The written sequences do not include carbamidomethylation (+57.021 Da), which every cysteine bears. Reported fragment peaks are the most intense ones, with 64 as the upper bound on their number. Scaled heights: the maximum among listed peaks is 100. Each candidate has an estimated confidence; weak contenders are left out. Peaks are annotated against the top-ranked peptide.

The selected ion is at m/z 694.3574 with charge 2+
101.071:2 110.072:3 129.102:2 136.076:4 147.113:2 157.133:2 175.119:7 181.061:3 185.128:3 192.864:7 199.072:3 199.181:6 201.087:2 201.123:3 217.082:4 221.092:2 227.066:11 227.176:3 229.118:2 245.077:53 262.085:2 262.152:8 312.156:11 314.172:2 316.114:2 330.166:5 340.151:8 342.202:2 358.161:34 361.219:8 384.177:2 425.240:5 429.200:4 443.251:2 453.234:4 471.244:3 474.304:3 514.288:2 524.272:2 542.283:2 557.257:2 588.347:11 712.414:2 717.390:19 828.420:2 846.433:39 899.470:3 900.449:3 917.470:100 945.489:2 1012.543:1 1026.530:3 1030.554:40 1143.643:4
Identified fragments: [(175.119, "y_1"), (262.152, "y_2"), (361.219, "y_3"), (474.304, "y_4"), (588.347, "y_5"), (717.390, "y_6"), (846.433, "y_7"), (917.470, "y_8"), (1030.554, "y_9"), (1143.643, "y_10"), (245.077, "b_2"), (358.161, "b_3"), (471.244, "b_4"), (542.283, "b_5"), (828.420, "y_7-H2O"), (900.449, "y_8-NH3"), (1012.543, "y_9-H2O"), (227.066, "b_2-H2O"), (340.151, "b_3-H2O"), (453.234, "b_4-H2O"), (524.272, "b_5-H2O"), (217.082, "a_2"), (330.166, "a_3"), (443.251, "a_4"), (514.288, "a_5"), (157.133, "int(IA-CO)"), (185.128, "int(IA)"), (199.181, "int(II-CO)"), (201.087, "int(AE)"), (201.123, "int(DI-CO)"), (227.176, "int(II)"), (229.118, "int(DI)"), (314.172, "int(IAE)"), (342.202, "int(DII)")]
Top candidate: EDIIAEENIVSR (very strong)
Modifications: none
Formula: C58H98N16O23
Theoretical neutral mass: 1386.6991 Da
Bond coverage: 10 of 11
Protein's organism: Homo sapiens
Order taken from the database: E1-D2

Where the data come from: Sample species: Homo sapiens. Conditions of this sample: material: saliva; clinical group: healthy; fraction: 8. Frag. method: HCD.